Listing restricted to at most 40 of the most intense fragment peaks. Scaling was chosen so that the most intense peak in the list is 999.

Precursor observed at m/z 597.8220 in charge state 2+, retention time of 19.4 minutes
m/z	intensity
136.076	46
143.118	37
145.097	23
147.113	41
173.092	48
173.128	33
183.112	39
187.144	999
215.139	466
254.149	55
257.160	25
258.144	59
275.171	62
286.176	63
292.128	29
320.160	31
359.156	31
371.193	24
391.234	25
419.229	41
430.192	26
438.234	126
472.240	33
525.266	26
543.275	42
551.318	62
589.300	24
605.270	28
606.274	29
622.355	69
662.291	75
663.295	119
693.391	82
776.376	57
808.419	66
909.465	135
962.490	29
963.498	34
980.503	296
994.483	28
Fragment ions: y1 +K (147.11) | y2 +Q (275.17) | y3 +Y (438.23) | y4 +L (551.32) | y5 +A (622.36) | y6 +A (693.39) | y7 +D (808.42) | y8 +T (909.47) | y9 +A (980.50) | b2 +TL (215.14) | b3 +A (286.18) | y2-H2O (257.16) | y2-NH3 (258.14) | y9-H2O (962.49) | a2 (187.14) | internal-AT-CO (145.10) | internal-AT (173.09) | internal-YQ (292.13) | internal-ATDA (359.16) | internal-DAAL (371.19) | internal-AALY (419.23) | imm. Y (136.08) | y9-H2O isotope (963.50)
ID: TLATDAALYQK
Probability: 99%
Mods: none | Formula: C53H87N13O18 | Calculated monoisotopic mass: 1193.6292 Da | Matched intensity: 80% | Bonds covered: 9 of 10 | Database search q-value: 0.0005

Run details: Sample conditions: material: biological traces on historical clothing; extract: SDS-PAGE single band, trypsin digest. The protease used was trypsin. Measured on Orbitrap Astral.